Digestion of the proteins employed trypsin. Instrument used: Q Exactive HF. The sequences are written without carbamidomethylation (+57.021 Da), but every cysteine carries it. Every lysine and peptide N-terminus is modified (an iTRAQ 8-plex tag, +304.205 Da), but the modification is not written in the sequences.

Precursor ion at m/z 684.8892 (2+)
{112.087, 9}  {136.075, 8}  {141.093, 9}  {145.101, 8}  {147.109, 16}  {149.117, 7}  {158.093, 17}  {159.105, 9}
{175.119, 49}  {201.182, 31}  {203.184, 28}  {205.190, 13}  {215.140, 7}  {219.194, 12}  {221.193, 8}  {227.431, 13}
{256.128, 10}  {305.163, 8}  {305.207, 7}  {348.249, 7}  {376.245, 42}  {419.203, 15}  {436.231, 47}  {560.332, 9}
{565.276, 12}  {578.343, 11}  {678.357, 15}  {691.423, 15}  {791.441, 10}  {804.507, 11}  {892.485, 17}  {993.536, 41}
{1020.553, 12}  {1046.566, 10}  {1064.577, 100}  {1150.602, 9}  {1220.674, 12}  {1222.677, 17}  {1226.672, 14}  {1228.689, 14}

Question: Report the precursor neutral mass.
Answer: Take the m/z, subtract 1.00728, multiply what remains by 2, and you get 1367.764 Da.

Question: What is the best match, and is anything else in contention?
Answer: ATTLLEGGFR
Est. probability: 99%
Runners-up: none

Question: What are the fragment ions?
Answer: {"y1": 175.119, "y4": 436.231, "b1": 376.245, "y9": 993.536, "y8": 892.485, "y1-NH3": 158.093, "y6": 678.357, "b4": 691.423, "y4-NH3": 419.203, "y5": 565.276, "b5": 804.507, "b3": 578.343, "y7": 791.441, "b3-H2O": 560.332, "immonium R-NH3": 112.087, "y2-NH3": 305.163, "internal TL": 215.140, "a1": 348.249}

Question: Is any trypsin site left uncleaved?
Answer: None were missed.

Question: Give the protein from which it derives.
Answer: E3 ubiquitin-protein ligase RNF220 (RNF220, A0A452FAC1), residues 188 to 197 (shared; other genes: 2).

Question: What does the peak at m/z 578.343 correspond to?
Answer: The peak at m/z 578.343 is assigned to b3, which represents the first 3 residues (ATT), charge 1+.

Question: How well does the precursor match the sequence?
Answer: Calculation gives m/z 684.8931, hence an error of -5.6 ppm.